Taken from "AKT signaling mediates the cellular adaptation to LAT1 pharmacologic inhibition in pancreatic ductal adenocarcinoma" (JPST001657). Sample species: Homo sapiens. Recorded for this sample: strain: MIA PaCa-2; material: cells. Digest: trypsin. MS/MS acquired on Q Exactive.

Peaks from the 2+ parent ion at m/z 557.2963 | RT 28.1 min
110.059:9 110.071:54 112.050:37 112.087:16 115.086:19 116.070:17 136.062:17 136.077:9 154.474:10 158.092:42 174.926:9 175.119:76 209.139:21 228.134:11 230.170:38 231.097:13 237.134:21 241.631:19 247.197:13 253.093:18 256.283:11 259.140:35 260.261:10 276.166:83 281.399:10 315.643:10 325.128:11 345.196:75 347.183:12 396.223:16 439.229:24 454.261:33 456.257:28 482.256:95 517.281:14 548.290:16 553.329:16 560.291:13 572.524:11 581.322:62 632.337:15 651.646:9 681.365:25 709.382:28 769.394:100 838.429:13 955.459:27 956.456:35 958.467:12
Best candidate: [+229.1629]-DHVQETR
ID confidence: probable
Mods: a TMT 6/10/11-plex tag on the N-terminus | Chemical formula: C43[13C]4H77N14[15N]O16 | Theoretical neutral mass: 1112.5777 Da | Precursor mass error: +0.3 ppm | Share of listed intensity explained: 65% | Bonds covered: 6 of 6 | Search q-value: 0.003
Annotated peaks: 769.394: y6+, 482.256: b2+, 276.166: y2+, 175.119: y1+, 345.196: b1+, 581.322: b3+, 110.071: immonium H, 158.092: y1-NH3+, 230.170: cleaved tag, 259.140: y2-NH3+, 454.261: a2+, 709.382: b4+, 237.134: int HV, 209.139: int HV-CO, 112.087: immonium R-NH3, 553.329: a3+, 548.290: precursor-H2O++, 632.337: y5+, 838.429: b5+, 231.097: int ET, 228.134: int VQ